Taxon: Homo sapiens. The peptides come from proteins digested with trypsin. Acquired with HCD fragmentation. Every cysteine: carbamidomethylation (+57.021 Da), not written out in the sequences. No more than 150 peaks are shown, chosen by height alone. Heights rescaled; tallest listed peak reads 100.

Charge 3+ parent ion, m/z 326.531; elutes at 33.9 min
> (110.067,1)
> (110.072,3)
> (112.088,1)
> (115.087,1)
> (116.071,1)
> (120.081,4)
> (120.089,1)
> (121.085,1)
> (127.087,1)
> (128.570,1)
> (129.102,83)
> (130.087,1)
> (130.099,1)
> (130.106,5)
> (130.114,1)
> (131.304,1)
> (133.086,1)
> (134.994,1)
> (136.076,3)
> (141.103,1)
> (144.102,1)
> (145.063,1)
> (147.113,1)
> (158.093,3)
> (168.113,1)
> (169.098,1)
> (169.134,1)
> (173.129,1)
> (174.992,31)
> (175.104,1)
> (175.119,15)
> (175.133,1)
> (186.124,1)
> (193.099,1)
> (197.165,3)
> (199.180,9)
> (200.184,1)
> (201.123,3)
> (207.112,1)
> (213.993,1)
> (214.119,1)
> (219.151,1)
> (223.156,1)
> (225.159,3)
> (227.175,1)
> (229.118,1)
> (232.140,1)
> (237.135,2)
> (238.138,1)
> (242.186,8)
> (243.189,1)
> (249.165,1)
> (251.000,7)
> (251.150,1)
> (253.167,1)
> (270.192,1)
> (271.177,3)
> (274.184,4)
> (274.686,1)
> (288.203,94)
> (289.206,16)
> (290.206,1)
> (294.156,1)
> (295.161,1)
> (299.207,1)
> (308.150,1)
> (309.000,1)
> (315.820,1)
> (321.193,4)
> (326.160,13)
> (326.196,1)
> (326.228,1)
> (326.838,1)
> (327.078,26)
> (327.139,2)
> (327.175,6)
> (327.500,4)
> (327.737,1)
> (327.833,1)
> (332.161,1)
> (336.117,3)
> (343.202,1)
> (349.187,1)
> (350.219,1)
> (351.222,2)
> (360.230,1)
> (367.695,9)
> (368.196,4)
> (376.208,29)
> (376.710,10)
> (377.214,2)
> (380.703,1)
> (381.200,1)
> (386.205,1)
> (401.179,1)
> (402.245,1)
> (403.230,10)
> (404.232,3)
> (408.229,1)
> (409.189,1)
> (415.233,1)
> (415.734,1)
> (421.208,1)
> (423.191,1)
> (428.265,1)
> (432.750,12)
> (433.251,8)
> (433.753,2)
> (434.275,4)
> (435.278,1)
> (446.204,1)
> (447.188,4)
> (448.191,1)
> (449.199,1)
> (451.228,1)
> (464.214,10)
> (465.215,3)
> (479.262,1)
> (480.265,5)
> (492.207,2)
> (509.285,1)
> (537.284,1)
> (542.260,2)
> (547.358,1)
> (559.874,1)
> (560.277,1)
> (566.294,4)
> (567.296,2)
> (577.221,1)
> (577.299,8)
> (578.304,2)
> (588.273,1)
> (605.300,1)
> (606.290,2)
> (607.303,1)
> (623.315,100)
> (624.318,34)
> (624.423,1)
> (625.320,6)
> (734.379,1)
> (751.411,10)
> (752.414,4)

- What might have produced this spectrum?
  * LLKGYDIR, almost certain, 99%

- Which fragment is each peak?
  imm(R-NH3) 112.088; imm(Y) 136.076; y1-NH3 158.093; b3-H2O 2+ 169.134; y1 175.119; int. KG 186.124; a2 199.180; a2 iso1 200.184; int. DI-CO 201.123; b2 227.175; int. DI 229.118; int. LK 242.186; int. LK iso1 243.189; y2-H2O 270.192; y2-NH3 271.177; y2 288.203; y2 iso1 289.206; y2 iso2 290.206; int. LKG 299.207; int. GYD 336.117; int. KGY 349.187; y6-NH3 2+ 367.695; y6-NH3 2+ iso1 368.196; y6 2+ 376.208; y6 2+ iso1 376.710; y6 2+ iso2 377.214; y3-NH3 386.205; y3 403.230; y3 iso1 404.232; y7 2+ 432.750; y7 2+ iso1 433.251; y7 2+ iso2 433.753; int. KGYD 464.214; int. KGYD iso1 465.215; y4 566.294; y4 iso1 567.296; y5-H2O 605.300; y5-NH3 606.290; y5 623.315; y5 iso1 624.318; y5 iso2 625.320; y6-NH3 734.379; y6 751.411; y6 iso1 752.414

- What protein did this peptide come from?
  Gamma-aminobutyric acid receptor subunit beta-1 (GABRB1, P18505), residues 44 to 51 (not unique: other genes encoding it, 2).

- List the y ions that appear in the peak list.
  y1, y2, y3, y4, y5, y6 and y7.